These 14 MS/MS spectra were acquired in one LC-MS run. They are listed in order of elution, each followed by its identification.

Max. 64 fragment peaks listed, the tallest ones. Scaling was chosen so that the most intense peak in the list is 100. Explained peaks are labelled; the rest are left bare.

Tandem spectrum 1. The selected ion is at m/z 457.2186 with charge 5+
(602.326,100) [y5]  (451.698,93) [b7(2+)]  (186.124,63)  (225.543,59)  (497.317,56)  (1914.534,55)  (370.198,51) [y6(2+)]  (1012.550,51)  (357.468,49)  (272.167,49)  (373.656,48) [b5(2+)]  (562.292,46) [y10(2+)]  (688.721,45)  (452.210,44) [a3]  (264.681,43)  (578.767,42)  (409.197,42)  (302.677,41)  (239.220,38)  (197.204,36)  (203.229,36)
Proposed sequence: RYC(+57.02)HEVGPC(+57.02)AEALHAQVER - 0.90
Error: +3.7 ppm | Bond coverage: 5 of 18 | Organism: Mus musculus

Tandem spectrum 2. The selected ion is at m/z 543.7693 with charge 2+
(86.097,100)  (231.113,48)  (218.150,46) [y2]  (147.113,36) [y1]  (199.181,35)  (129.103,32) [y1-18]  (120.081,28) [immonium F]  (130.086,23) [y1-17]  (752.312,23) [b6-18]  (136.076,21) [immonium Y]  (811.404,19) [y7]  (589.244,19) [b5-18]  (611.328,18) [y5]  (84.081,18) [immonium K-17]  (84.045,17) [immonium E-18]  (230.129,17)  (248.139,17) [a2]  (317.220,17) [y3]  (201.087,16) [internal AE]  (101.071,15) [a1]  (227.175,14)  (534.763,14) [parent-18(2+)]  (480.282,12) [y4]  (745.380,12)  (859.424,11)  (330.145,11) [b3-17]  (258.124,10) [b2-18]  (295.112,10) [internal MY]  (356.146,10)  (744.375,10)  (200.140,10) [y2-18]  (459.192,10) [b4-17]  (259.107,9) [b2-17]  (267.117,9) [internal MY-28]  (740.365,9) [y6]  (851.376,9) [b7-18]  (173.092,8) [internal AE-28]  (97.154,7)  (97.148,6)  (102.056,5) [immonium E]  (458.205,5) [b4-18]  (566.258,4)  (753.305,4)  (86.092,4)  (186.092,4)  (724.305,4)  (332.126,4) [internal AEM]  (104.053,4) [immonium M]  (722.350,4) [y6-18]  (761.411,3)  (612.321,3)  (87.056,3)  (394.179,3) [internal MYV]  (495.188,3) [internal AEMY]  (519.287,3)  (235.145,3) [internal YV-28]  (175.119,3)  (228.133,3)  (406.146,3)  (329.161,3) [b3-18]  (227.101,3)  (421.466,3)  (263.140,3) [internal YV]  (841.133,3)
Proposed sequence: QFAEMYVAK - 0.99
Error: +2.3 ppm | Bond coverage: 7 of 8 | Organism: Mus musculus

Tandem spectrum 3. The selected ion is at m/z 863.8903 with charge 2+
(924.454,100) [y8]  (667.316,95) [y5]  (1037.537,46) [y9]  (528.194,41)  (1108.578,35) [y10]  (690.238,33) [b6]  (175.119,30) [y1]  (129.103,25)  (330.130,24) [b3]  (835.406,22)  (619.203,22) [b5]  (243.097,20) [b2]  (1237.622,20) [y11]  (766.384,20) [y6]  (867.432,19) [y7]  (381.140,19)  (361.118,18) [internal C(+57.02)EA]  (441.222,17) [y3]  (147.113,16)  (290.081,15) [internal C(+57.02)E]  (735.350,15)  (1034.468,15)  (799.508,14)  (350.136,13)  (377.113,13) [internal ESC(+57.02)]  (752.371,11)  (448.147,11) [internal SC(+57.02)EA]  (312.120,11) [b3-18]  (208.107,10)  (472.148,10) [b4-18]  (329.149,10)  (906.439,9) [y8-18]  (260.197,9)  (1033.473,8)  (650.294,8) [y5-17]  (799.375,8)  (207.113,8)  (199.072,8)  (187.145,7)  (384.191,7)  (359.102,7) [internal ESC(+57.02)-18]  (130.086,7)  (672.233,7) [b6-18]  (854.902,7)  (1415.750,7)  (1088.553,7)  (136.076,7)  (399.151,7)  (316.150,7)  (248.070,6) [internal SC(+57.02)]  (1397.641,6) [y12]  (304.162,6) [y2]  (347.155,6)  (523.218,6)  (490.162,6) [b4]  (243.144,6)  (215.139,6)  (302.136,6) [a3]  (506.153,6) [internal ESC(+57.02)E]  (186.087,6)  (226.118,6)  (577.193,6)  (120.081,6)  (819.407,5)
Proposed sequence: (+42.01)-AESC(+57.02)EALGTVPEHER - 0.99
Error: +1.9 ppm | Bond coverage: 12 of 14 | Organism: Mus musculus

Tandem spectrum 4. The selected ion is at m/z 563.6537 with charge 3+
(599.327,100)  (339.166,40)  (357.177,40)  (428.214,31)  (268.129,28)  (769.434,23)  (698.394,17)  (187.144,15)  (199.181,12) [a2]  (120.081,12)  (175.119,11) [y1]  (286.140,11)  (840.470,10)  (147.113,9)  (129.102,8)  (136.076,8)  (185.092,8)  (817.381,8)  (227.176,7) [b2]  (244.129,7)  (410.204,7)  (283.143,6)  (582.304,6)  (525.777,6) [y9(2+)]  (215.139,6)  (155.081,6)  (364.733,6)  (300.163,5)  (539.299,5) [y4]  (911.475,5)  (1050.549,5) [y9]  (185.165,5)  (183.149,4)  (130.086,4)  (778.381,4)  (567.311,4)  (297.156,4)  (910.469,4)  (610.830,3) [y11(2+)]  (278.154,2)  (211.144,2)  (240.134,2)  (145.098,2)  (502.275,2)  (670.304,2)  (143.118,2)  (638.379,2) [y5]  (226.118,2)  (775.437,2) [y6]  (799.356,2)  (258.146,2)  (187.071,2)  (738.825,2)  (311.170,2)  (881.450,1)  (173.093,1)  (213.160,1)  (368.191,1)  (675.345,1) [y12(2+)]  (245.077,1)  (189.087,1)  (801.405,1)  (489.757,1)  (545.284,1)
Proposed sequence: LLLEGISSTHVNHLR - 0.90
Error: +1.4 ppm | Bond coverage: 8 of 14 | Organism: Mus musculus

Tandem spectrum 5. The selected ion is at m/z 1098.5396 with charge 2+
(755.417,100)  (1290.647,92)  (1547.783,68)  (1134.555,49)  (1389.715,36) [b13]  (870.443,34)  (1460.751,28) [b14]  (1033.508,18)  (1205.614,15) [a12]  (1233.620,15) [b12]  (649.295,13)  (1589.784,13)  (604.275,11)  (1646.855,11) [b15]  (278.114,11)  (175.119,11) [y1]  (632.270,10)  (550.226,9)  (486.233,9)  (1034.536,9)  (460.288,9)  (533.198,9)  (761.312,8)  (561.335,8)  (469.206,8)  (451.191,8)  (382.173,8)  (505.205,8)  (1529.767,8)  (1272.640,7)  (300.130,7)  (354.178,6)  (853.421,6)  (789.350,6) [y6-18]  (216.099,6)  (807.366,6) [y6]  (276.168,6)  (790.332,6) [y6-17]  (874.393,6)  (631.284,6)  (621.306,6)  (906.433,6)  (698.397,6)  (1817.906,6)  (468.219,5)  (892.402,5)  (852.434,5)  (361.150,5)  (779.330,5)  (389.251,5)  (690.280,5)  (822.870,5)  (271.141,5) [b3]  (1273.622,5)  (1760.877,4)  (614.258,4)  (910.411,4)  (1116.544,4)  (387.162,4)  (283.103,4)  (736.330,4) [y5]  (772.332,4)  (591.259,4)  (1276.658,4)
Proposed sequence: QAALRSTGHSHSRAWC(+57.02)SQR - 0.90
Error: +6.0 ppm | Bond coverage: 6 of 18 | Organism: Mus musculus

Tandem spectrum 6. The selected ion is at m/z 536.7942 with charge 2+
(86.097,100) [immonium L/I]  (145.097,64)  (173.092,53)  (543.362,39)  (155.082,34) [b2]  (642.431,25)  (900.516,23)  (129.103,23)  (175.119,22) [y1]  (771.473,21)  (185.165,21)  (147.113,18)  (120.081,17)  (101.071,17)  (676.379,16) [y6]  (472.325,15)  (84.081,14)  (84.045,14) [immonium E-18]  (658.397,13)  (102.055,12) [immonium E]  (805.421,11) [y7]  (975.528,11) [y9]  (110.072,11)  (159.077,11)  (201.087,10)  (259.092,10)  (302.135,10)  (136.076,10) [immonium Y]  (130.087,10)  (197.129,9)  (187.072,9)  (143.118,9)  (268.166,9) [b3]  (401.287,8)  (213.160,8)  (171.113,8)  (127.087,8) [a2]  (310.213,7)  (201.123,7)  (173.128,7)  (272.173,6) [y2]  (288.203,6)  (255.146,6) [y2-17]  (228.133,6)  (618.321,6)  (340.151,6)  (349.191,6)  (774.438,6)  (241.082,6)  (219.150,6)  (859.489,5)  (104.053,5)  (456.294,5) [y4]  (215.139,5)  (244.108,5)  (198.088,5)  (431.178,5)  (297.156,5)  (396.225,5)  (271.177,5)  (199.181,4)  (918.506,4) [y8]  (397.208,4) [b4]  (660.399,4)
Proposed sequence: PGLEGYALPR - 0.90
Error: +2.4 ppm | Bond coverage: 7 of 9

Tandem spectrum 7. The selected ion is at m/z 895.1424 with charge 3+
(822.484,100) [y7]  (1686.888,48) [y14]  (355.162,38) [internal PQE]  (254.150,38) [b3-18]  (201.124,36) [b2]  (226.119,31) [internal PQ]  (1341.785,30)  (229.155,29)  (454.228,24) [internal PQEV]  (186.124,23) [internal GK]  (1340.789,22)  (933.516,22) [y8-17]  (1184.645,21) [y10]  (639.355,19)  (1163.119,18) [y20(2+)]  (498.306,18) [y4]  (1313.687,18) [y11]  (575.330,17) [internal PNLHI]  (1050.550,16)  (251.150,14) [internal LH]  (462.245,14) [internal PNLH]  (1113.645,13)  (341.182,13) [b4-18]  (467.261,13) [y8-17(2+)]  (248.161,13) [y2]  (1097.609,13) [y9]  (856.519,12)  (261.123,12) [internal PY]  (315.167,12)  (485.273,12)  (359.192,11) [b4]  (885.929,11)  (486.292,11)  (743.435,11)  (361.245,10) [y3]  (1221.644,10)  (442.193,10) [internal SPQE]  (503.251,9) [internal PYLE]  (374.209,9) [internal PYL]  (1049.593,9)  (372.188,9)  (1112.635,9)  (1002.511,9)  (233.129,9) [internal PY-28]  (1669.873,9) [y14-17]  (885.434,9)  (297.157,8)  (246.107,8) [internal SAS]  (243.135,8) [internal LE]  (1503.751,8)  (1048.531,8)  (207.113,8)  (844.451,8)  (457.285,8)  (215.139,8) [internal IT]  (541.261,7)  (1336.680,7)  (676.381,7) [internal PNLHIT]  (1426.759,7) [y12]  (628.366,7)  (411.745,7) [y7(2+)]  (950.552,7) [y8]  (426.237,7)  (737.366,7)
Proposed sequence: LSASPQEVGKPYLESFQPNLHITK - 0.99
Error: +1.4 ppm | Bond coverage: 12 of 23 | Organism: Mus musculus

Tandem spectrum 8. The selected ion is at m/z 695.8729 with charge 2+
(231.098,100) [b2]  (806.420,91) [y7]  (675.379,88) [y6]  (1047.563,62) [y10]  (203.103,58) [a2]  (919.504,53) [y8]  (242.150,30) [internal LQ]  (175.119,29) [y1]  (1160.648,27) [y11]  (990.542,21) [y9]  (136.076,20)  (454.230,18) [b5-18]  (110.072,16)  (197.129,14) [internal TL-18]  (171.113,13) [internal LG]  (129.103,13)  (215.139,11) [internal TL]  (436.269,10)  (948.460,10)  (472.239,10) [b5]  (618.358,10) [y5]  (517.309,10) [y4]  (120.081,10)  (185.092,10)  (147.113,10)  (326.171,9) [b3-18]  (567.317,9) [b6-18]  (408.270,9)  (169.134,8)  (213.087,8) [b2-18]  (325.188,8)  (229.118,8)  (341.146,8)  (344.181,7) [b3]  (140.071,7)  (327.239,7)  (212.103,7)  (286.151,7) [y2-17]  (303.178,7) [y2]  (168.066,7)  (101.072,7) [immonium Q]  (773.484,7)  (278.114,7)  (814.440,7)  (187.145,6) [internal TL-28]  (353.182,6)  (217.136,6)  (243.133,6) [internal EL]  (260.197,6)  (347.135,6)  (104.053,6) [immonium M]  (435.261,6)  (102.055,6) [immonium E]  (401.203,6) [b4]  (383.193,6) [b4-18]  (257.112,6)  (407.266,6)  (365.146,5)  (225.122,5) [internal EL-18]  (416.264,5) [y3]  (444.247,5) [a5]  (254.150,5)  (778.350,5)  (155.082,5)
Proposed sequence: TELGALMGTTLQR - 0.99
Error: +1.9 ppm | Bond coverage: 11 of 12 | Organism: Mus musculus

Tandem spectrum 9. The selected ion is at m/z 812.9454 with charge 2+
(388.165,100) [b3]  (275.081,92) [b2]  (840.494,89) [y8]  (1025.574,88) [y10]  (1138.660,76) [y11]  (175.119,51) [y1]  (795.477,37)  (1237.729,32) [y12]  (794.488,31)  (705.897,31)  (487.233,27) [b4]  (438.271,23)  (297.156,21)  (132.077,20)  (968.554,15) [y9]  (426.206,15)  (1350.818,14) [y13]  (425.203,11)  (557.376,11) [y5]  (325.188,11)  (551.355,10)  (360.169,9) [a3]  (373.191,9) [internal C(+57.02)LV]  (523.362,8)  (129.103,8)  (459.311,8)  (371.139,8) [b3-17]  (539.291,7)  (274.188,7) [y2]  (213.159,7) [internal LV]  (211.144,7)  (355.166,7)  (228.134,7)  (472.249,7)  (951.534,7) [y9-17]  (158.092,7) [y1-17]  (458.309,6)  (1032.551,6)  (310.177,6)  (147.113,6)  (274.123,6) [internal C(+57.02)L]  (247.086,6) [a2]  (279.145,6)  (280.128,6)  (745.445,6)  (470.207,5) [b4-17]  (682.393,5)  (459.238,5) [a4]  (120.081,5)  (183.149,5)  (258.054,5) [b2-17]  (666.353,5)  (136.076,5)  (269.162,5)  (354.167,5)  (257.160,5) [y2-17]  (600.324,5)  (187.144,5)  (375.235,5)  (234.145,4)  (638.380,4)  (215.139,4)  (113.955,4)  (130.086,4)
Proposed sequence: NC(+57.02)LVLGQPGEALVVR - 0.99
Error: -0.3 ppm | Bond coverage: 9 of 14 | Organism: Mus musculus

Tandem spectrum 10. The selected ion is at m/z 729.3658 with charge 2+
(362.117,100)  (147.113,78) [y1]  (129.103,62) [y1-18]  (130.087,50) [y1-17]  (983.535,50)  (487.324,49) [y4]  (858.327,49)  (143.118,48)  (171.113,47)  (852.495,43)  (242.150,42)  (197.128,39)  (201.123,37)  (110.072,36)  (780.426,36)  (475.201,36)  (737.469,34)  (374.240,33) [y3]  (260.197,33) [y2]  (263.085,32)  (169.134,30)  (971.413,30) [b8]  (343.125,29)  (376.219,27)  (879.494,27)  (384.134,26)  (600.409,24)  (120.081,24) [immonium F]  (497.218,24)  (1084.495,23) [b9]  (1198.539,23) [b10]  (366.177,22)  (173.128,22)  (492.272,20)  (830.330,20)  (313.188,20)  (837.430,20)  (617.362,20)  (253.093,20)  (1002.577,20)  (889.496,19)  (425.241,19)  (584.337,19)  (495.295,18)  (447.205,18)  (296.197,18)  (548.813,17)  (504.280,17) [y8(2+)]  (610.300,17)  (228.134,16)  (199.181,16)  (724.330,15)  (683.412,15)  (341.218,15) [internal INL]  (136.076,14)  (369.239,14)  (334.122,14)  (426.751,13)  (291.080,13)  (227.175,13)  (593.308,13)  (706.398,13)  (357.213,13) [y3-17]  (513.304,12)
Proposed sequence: MGFDEIFMINLK - 0.90
Error: +5.2 ppm | Bond coverage: 5 of 11 | Organism: Mus musculus

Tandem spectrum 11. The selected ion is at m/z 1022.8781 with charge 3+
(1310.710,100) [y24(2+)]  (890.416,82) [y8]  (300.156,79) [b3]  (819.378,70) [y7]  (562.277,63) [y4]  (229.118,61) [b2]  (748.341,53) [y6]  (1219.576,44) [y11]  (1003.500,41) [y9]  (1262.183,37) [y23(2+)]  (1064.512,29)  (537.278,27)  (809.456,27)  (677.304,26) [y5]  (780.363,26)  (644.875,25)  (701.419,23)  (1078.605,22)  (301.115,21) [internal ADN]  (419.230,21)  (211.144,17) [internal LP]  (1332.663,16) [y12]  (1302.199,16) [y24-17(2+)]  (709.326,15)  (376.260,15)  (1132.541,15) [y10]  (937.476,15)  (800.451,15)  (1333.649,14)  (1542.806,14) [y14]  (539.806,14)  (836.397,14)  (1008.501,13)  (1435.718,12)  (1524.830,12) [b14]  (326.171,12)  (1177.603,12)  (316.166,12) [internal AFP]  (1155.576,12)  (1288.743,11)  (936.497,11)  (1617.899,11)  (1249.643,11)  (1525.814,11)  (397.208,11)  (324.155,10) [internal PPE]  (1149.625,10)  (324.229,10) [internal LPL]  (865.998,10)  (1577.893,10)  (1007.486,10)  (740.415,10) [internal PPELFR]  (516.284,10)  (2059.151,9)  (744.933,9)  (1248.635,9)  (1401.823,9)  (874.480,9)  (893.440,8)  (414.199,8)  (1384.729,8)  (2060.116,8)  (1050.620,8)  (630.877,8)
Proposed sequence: LDAFPPELFRPGALPLLSELAAADNC(+57.02)LR - 0.99
Error: +3.8 ppm | Bond coverage: 14 of 27 | Organism: Mus musculus

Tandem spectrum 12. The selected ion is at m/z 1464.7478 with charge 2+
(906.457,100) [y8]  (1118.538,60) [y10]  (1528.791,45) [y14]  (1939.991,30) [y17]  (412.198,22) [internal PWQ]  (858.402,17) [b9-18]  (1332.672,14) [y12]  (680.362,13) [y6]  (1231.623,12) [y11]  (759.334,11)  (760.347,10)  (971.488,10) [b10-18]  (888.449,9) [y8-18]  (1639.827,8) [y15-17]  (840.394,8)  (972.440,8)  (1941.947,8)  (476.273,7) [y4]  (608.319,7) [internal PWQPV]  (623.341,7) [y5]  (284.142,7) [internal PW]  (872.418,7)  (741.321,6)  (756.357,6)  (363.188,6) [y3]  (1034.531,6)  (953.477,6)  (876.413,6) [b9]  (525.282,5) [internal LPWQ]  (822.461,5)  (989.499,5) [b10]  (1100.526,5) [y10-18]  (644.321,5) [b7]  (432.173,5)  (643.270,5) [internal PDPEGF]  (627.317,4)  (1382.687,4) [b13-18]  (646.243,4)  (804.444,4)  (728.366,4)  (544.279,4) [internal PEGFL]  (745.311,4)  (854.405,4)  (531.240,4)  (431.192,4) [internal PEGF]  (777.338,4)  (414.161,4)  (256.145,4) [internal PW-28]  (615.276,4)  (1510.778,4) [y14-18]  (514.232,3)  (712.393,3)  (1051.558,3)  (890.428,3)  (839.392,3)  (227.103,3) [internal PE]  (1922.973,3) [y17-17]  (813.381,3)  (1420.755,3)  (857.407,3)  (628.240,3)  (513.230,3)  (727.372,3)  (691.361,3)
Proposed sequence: LVGSTADMTLPWQPVTLPDPEGFLTDK - 0.90
Error: +6.3 ppm | Bond coverage: 12 of 26 | Organism: Mus musculus

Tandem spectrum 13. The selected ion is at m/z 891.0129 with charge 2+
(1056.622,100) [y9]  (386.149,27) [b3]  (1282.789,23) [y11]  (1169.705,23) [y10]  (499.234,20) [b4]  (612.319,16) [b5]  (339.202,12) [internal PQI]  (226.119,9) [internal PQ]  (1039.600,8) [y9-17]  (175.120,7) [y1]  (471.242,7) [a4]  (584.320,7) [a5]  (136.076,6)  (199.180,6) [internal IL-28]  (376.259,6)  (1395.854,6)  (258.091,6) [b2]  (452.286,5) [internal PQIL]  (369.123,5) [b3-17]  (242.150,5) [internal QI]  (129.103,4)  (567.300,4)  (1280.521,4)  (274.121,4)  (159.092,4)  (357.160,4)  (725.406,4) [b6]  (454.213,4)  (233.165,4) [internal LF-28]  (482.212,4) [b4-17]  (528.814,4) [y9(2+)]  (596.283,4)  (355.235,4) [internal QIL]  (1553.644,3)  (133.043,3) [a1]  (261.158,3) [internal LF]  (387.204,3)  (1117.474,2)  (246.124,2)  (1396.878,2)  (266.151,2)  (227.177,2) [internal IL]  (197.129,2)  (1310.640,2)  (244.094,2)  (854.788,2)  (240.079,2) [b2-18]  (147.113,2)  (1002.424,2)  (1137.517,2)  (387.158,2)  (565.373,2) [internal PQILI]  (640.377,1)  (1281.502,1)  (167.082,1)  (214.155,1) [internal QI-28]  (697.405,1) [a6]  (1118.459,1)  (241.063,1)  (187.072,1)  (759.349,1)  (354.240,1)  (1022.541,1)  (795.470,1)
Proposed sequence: C(+57.02)PQILIPPLFNLLSR - 0.90
Error: +2.4 ppm | Bond coverage: 6 of 14 | Organism: Mus musculus

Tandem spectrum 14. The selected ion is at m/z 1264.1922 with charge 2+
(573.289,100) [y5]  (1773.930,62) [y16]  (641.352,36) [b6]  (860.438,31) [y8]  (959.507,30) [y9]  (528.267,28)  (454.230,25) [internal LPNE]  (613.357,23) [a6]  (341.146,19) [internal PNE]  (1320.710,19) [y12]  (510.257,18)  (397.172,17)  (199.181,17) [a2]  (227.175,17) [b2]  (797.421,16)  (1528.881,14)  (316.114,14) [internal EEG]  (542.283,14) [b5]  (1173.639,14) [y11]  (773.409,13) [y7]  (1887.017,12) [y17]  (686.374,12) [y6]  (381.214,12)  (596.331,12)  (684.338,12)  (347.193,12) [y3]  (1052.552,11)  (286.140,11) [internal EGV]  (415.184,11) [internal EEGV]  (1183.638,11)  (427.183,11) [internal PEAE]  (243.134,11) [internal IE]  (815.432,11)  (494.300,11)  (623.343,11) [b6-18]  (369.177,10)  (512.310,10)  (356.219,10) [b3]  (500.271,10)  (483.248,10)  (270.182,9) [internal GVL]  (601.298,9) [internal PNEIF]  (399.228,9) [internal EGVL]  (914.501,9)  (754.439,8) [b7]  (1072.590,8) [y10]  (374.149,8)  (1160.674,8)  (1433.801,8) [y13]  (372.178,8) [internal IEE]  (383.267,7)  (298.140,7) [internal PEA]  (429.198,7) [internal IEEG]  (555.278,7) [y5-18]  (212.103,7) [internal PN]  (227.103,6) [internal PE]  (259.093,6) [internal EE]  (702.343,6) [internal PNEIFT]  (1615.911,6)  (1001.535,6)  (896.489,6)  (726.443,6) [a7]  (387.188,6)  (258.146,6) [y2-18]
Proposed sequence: LIEEGVLPNEIFTIVSSIPEAEK - 0.90
Error: +9.1 ppm | Bond coverage: 15 of 22 | Organism: Mus musculus

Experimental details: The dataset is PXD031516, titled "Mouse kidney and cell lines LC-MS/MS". This one is from Mus musculus. Experimental condition: genotype: wild type. Proteins were subjected to digestion with trypsin. The fragmentation method was HCD.